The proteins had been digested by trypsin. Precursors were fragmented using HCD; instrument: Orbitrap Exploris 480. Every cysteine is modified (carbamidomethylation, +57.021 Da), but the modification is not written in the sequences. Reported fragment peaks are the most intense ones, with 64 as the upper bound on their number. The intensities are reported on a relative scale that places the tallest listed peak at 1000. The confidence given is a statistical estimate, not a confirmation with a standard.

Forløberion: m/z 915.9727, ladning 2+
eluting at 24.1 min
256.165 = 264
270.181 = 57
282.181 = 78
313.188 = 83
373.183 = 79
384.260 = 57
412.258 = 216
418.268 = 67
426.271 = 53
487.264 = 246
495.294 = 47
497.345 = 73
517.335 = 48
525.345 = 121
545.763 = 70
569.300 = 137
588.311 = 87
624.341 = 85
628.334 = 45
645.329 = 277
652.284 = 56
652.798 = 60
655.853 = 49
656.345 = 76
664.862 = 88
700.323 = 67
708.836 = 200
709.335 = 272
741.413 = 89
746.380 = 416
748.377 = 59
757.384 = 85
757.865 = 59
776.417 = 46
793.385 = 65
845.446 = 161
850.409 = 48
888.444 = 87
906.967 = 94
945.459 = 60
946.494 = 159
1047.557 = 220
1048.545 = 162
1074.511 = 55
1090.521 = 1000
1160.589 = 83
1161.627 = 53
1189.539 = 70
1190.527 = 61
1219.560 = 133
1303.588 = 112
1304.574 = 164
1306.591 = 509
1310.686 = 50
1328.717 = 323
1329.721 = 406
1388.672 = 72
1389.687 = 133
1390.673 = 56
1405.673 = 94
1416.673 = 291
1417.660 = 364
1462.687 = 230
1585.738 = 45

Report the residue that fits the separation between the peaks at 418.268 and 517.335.
Between the peaks lies a gap of 99.067, matching valine (V), for which the residue mass is 99.068.

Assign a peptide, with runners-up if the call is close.
IAALGVSEPGCGSDVASIK (90%)

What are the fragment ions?
* 418.268 = y4
* 517.335 = y5
* 776.417 = y8
* 1090.521 = y11
* 545.763 = y11²⁺
* 1219.560 = y12
* 1306.591 = y13
* 1405.673 = y14
* 1462.687 = y15
* 256.165 = b3
* 426.271 = b5
* 525.345 = b6
* 741.413 = b8
* 850.409 = y18-H2O²⁺
* 497.345 = a6
* 906.967 = precursor-H2O²⁺
* 270.181 = internal-LGV
* 313.188 = internal-AALG
Probable second peptide in the scan: RSEPVSTTSEDNLPALTTVTGTPTNR, 3+, precursor 915.46. Ions: b3 373.183, y4 487.264, y5 588.311, y6 645.329, y7 746.380, b7 757.384, y8 845.446, b9 945.459, y9 946.494, b10 1074.511, b11 1189.539, y13 1328.717